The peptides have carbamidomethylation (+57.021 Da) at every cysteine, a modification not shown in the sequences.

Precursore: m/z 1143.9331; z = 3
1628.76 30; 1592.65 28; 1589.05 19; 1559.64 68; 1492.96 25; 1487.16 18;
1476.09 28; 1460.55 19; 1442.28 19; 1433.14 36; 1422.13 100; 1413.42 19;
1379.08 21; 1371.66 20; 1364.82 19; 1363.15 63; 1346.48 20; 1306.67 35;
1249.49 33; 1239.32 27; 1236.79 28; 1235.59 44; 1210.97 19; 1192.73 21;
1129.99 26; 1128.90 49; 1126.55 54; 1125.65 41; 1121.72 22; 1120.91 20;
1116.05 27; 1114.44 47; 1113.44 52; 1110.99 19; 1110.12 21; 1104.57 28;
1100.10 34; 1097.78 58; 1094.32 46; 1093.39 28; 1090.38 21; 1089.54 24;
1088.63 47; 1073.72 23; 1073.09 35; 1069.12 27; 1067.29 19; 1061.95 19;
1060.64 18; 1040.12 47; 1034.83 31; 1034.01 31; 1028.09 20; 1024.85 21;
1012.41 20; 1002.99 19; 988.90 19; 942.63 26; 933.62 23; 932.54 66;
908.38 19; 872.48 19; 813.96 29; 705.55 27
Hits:
  LVVPGVEQALDQ(deam)FKLEVAQEFGVNLGSDTVAR (prob. 45%)
  LVVPGVEQ(deam)ALDQFKLEVAQEFGVNLGSDTVAR (prob. 15%)
  LVVPGVEQALDQFKLEVAQ(deam)EFGVNLGSDTVAR (prob. 15%)
  LVVPGVEQALDQFKLEVAQEFGVNLGSDTVAR via the M+1 peak (prob. 10%)
Source protein: Small, acid-soluble spore protein D (sspD, P04833) | Location: 7-38 | Neutral mass: 3428.777 Da
Peak assignments (best match):
705.55 y7
932.54 y9
933.62 y9 M+1
1024.85 b19-H2O²⁺
1034.01 b19²⁺
1088.63 y11
1089.54 y11 M+1
1104.57 b11-NH3
1121.72 b11
1235.59 y12
1236.79 y12 M+1
1249.49 b23²⁺
1306.67 b24²⁺
1363.15 b25²⁺
1364.82 y13
1433.14 y26²⁺
1492.96 b28²⁺ or y14
1559.64 y29²⁺
1628.76 b31²⁺

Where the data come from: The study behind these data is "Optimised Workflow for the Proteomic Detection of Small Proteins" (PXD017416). Sample from Bacillus subtilis subsp. subtilis str. 168. Sample conditions: strain: 168 trp+; material: cells (intracellular proteins); extract: Arg-C digest; method: LTQ Orbitrap Elite, CID. Ions fragmented via CID. Low-resolution MS/MS; allow 0.5 m/z on fragment masses.